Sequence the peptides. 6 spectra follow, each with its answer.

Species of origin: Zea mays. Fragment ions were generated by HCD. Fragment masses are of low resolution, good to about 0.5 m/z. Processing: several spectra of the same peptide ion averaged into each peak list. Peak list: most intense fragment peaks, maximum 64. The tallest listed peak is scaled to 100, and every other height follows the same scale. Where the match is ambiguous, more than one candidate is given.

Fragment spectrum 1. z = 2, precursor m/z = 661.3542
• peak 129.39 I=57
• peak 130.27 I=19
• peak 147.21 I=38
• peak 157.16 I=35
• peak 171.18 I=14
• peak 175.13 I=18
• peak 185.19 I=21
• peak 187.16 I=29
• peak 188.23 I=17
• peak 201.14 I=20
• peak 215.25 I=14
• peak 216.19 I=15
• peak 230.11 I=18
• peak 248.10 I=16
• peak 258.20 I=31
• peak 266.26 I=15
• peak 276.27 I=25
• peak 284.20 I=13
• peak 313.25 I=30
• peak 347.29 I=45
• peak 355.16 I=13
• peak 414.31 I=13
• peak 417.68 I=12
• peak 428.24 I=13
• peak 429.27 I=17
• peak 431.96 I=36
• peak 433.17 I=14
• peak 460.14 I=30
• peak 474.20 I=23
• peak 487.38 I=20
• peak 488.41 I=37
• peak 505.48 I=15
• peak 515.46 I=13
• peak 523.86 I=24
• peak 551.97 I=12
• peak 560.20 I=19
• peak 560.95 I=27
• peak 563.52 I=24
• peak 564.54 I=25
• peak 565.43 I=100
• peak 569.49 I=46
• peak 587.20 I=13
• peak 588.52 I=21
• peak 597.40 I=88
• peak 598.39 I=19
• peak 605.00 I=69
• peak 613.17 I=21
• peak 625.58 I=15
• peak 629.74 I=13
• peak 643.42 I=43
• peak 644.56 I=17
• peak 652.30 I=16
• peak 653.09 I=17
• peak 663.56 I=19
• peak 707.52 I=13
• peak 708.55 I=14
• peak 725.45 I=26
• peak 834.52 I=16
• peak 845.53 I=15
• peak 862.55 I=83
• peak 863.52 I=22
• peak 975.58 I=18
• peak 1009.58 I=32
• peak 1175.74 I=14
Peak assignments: {"y1": 147.21, "y2": 276.27, "y3": 347.29, "y5": 597.40, "y7": 862.55, "y8": 1009.58, "y8²⁺": 505.48, "y9²⁺": 569.49, "y10²⁺": 605.00, "b2": 185.19, "b3": 313.25, "b8": 975.58, "b8²⁺": 488.41, "b9²⁺": 523.86, "b10": 1175.74, "b10²⁺": 588.52, "y2-H2O": 258.20, "a2": 157.16, "a7": 834.52, "y7²⁺ or b7²⁺": 431.96, "b6-H2O or y6-H2O": 707.52, "y6 or b6": 725.45, "b7-NH3 or y7-NH3": 845.53, "parent-H2O²⁺": 652.30, "y5 13C": 598.39, "y7 13C": 863.52}
Candidate sequences:
#1 IAQFHQHLAEK, 99%
Formula: C60H92N18O16
Residues whose order the peaks leave open: H5-Q6, H7-L8

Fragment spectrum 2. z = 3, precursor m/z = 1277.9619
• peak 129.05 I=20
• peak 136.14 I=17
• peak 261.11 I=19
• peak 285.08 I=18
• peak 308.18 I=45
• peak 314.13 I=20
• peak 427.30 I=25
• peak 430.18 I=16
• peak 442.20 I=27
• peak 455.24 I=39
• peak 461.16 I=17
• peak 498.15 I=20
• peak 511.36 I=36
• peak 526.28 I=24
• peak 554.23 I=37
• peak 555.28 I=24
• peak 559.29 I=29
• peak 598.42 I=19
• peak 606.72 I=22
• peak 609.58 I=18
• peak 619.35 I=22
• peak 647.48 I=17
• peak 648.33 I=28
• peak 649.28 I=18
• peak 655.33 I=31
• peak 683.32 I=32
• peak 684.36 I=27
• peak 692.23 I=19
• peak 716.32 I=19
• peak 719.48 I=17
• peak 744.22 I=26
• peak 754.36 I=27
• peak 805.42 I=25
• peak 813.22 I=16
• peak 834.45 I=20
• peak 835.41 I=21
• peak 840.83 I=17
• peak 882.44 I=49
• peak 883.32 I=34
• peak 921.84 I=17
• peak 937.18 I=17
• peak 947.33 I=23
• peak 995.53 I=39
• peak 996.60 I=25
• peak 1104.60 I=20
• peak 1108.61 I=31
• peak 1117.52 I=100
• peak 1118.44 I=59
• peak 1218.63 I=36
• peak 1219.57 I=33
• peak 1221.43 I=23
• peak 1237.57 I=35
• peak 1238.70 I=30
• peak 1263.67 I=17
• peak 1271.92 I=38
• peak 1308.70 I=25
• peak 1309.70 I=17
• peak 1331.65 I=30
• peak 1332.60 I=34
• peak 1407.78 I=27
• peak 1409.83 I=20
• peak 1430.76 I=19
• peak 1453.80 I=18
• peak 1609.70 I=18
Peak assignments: {"y2": 261.11, "y4": 511.36, "y5": 648.33, "y6": 719.48, "y7": 834.45, "y10": 1117.52, "y10²⁺": 559.29, "y11": 1218.63, "y12": 1331.65, "y13": 1430.76, "y18²⁺": 995.53, "y33³⁺": 1221.43, "b3": 308.18, "b4": 455.24, "b5": 554.23, "b6": 683.32, "b7": 754.36, "b8²⁺": 442.20, "b17²⁺": 921.84, "y1-H2O": 129.05, "y26-H2O²⁺": 1409.83, "a5": 526.28, "b12²⁺ or a6": 655.33, "parent-H2O³⁺": 1271.92, "imm. Y": 136.14, "y10 13C": 1118.44, "y11 13C": 1219.57}
Candidate sequences:
#1 IGHFVEAQ(+0.98)ILEAVGVDYVDESEVLTPADDAHHINK, 98%
Formula: C170H259N43O58
Residues whose order the peaks leave open: I1-G2, I9-Y17, V18-E22, P26-D28, H32-I33, N34-K35

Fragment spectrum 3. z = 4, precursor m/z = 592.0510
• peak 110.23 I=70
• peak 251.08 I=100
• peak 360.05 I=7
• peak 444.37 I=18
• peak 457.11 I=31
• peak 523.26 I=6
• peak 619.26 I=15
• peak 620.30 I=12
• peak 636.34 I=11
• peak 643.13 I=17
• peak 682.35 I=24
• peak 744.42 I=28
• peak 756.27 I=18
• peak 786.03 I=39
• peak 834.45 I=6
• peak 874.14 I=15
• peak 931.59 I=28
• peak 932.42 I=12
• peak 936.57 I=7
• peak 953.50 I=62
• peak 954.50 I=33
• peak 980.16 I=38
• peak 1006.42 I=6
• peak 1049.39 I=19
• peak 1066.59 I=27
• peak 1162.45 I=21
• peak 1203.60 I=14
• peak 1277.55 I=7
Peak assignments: {"y6": 682.35, "y9": 953.50, "y10": 1066.59, "y11": 1203.60, "y15²⁺": 874.14, "y16²⁺": 931.59, "y17²⁺": 980.16, "b5": 619.26, "b8": 1049.39, "b9": 1162.45, "b13²⁺": 786.03, "y8-H2O": 834.45, "y9-NH3": 936.57, "imm. H": 110.23, "y9 13C": 954.50}
Candidate sequences:
#1 KDYPDEDWLHLTGLIHDLGK, 90%
Formula: C108H161N27O33
Residues whose order the peaks leave open: K1-Y3, E6-W8, T12-G13, I15-K20

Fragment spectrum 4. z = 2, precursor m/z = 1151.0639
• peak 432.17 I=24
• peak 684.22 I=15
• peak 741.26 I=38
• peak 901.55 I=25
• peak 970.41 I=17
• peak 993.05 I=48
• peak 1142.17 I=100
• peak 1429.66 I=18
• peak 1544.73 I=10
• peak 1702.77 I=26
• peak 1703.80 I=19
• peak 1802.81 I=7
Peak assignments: {"y4": 432.17, "y6": 684.22, "y7": 741.26, "y9": 970.41, "y13": 1429.66, "y14": 1544.73, "y16": 1702.77, "y17²⁺": 901.55, "b19²⁺": 993.05, "parent-H2O²⁺": 1142.17, "y16 13C": 1703.80}
Candidate sequences:
#1 GTIEVVGTDKETTTQGHDDLGK, 90%
Formula: C95H157N27O39
Organism: Zea mays
Residues whose order the peaks leave open: G1-V5, G7-T8, K10-T13, T14-Q15, H17-D18, L20-K22

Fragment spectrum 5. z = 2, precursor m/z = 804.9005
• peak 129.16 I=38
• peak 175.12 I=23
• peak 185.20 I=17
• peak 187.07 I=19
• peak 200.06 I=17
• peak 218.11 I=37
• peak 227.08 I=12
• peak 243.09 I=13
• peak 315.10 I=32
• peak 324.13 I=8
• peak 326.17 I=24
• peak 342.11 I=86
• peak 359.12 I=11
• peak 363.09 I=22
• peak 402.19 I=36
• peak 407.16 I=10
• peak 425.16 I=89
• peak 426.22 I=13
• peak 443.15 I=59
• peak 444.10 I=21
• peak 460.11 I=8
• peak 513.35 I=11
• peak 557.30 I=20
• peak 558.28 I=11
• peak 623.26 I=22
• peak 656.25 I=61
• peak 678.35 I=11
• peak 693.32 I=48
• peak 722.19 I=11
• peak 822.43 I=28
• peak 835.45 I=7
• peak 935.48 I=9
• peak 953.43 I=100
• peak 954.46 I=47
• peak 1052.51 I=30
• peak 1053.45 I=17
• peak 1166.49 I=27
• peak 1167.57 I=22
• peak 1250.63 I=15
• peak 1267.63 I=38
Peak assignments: {"y2": 218.11, "y4": 402.19, "y6": 693.32, "y7": 822.43, "y8": 953.43, "y9": 1052.51, "y10": 1166.49, "y11": 1267.63, "b3": 342.11, "b4": 443.15, "b5": 557.30, "b6": 656.25, "y1-H2O": 129.16, "y2-H2O": 200.06, "y5-NH3": 513.35, "y8-H2O": 935.48, "b3-H2O": 324.13, "b4-H2O": 425.16, "b4-H2O 13C": 426.22, "b4 13C": 444.10, "y8 13C": 954.46, "y9 13C": 1053.45, "y10 13C": 1167.57}
Candidate sequences:
#1 (+42.01)-GEITNVMEYQAIAK, 99%
Formula: C70H113N17O24S
Organism: Zea mays
Residues whose order the peaks leave open: G1-I3, Y9-Q10, A11-I12, A13-K14

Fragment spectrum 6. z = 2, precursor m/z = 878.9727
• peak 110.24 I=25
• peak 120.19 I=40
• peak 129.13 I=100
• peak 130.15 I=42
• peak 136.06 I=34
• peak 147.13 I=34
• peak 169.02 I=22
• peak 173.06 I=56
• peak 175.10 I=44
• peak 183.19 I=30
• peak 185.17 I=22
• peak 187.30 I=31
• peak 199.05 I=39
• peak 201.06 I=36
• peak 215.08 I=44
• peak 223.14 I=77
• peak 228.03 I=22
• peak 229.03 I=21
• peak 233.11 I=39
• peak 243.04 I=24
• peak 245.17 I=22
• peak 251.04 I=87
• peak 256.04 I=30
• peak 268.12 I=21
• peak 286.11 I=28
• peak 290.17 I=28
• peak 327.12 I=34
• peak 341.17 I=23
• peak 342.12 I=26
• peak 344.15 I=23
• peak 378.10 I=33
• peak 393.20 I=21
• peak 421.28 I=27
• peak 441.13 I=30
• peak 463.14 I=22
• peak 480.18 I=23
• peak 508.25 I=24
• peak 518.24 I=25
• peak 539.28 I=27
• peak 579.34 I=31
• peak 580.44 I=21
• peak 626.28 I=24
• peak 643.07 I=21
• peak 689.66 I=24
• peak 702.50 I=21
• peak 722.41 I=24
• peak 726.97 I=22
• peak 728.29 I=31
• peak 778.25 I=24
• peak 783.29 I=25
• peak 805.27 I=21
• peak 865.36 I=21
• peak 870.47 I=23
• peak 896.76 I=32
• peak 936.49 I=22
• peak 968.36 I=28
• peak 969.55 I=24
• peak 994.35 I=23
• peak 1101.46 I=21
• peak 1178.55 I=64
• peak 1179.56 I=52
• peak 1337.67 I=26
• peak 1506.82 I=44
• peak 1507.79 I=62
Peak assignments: {"y1": 175.10, "y4": 518.24, "y10": 1178.55, "y14": 1506.82, "b2": 251.04, "b5": 508.25, "b6": 579.34, "b2-H2O": 233.11, "b3-H2O": 290.17, "a2": 223.14, "a4": 393.20, "a5": 480.18, "y3 or b4": 421.28, "imm. F": 120.19, "imm. Y": 136.06, "y10 13C": 1179.56}
Candidate sequences:
#1 HLGLSAPVYATEPVFR, 90%
Formula: C82H125N21O22
Residues whose order the peaks leave open: H1-L2, G3-S5, P7-E12, P13-F15